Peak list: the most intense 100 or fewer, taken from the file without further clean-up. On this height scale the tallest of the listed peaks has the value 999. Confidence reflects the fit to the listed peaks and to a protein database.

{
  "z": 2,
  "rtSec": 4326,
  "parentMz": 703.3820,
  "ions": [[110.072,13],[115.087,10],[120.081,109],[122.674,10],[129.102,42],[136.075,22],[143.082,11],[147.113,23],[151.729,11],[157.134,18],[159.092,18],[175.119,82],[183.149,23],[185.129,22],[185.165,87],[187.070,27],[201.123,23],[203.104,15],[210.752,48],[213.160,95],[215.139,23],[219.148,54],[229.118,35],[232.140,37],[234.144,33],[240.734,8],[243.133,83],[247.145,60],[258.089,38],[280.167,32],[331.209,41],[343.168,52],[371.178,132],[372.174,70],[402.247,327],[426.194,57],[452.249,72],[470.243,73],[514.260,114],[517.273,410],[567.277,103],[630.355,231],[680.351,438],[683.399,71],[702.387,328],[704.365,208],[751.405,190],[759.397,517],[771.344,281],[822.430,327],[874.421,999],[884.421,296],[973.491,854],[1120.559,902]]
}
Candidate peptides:
* VLEELAAIDAFSK | 99%
Precursor error: -0.4 ppm | Explained intensity: 19% | Bond coverage: 8 of 12 | Organism: Chlamydomonas reinhardtii
Peak annotations: 147.113 = y1 +K, 234.144 = y2 +S, 452.249 = y4 +AF, 567.277 = y5 +D, 680.351 = y6 +I, 751.405 = y7 +A, 822.430 = y8 +A, 213.160 = b2 +VL, 129.102 = y1-H2O, 185.165 = a2, 120.081 = F immonium

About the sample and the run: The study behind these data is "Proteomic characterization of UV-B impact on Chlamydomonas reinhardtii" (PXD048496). Sample from Chlamydomonas reinhardtii. Conditions of this sample: material: cells, membrane-enriched pellet; treatment: control (UV-B blocked); time: 16 h; medium: High Salt Medium. The proteins were cleaved with trypsin. These spectra were measured on Q Exactive HF.